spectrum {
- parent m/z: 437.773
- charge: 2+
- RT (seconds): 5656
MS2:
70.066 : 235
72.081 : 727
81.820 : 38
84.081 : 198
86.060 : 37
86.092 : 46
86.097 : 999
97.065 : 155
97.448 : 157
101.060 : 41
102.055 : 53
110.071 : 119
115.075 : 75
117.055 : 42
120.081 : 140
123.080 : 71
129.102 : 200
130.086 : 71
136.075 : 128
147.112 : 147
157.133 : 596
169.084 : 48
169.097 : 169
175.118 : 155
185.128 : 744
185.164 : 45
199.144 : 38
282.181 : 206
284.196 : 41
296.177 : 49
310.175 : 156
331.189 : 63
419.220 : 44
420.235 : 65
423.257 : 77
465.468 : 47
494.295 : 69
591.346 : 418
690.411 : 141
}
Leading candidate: ALVPALYK - high, 99%
Monoisotopic mass: 873.5324 Da; Share of listed intensity explained: 78%; Backbone bonds with an ion: 6 of 7; Protein match: Hyccin 2 (Hycc2, Q8C729); Residues: 36-43; Organism: Mus musculus; Measured neutral mass: 873.531 Da
Ion assignments: imm(L/I) 86.10, b2 185.13, imm(V) 72.08, a2 157.13, y5 591.35, imm(P) 70.07, internal-PAL 282.18, y1-H2O 129.10, imm(K-NH3) 84.08, internal-PA 169.10, y2 310.18, y1 147.11, y6 690.41, imm(Y) 136.08, y3 423.26, y1-NH3 130.09, y4 494.30, y5^2 296.18, b3 284.20

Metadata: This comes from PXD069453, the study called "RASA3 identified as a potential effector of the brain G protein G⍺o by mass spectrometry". The material is from Mus musculus. The study asks whether activated Gαo directly binds effector proteins in the brain. Gαo complexes were immunopurified from mouse brain lysates pretreated with GDP or GTPγS, with control IgG immunoprecipitations as negative controls, in triplicate, and analysed by LC-MS/MS to find proteins enriched with active Gαo. Proteolysis: trypsin. Analysis was carried out on Q Exactive Plus.